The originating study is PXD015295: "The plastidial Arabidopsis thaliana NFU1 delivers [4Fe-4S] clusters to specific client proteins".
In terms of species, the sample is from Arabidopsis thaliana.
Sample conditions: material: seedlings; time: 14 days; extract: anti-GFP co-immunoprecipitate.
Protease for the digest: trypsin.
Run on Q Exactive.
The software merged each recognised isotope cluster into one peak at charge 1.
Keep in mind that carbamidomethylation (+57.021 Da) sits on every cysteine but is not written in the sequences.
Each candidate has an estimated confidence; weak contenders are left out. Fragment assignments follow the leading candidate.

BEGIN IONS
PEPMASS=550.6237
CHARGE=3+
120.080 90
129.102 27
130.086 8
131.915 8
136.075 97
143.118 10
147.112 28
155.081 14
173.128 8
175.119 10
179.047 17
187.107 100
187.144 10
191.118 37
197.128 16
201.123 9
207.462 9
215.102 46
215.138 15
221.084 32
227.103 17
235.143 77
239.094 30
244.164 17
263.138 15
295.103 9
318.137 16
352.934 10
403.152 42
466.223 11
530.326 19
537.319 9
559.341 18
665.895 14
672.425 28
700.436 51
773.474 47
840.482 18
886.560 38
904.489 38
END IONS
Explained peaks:
147.112	y1
530.326	y5
700.436	y7
904.489	y9
263.138	b2
129.102	y1-H2O
130.086	y1-NH3
235.143	a2
136.075	imm. Y
Suggested sequence: YVGPESIGM(ox)GIQAAIK (prob. 0.90)
Modifications: oxidation on M9
Chemical formula: C73H120N18O23S
Theoretical neutral mass: 1648.8494 Da
Measured neutral mass: 1648.849 Da
Order not shown by the fragments: Y1-V2, G3-I7, G8-M9, G10-I11, Q12-I15